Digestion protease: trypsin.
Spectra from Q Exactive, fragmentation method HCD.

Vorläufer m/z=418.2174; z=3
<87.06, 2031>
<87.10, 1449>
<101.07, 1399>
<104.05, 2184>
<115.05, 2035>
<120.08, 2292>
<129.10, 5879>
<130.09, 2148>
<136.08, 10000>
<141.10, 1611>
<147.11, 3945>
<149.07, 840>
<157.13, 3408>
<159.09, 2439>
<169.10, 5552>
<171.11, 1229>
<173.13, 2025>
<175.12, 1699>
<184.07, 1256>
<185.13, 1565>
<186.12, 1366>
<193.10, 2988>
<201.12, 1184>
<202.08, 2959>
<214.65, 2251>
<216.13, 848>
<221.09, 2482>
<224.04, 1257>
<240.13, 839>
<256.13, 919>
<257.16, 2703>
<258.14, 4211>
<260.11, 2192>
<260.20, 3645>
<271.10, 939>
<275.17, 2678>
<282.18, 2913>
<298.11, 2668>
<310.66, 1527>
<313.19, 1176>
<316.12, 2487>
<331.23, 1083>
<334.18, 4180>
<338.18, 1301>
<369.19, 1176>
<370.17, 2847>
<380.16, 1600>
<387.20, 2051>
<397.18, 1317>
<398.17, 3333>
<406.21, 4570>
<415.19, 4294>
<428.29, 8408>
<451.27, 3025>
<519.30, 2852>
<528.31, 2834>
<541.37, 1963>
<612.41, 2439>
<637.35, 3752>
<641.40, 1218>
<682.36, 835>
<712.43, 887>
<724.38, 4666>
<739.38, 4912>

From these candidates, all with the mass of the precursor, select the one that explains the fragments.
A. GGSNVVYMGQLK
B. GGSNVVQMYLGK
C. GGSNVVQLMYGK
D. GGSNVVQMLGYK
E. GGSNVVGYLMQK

Option: E; peptide: GGSNVVGYLMQK.

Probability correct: 99%
Fragment annotation:
87.06 → a2
101.07 → Q immonium
104.05 → M immonium
115.05 → b2
129.10 → y1-H2O
130.09 → y1-NH3
136.08 → Y immonium
147.11 → y1
184.07 → b3-H2O
202.08 → b3
257.16 → y2-H2O
258.14 → y2-NH3
275.17 → y2
298.11 → b4-H2O
313.19 → NVV internal
316.12 → b4
334.18 → GYL internal
387.20 → a5
397.18 → b5-H2O
398.17 → b5-NH3
406.21 → y3
415.19 → b5
519.30 → y4
682.36 → y5
739.38 → y6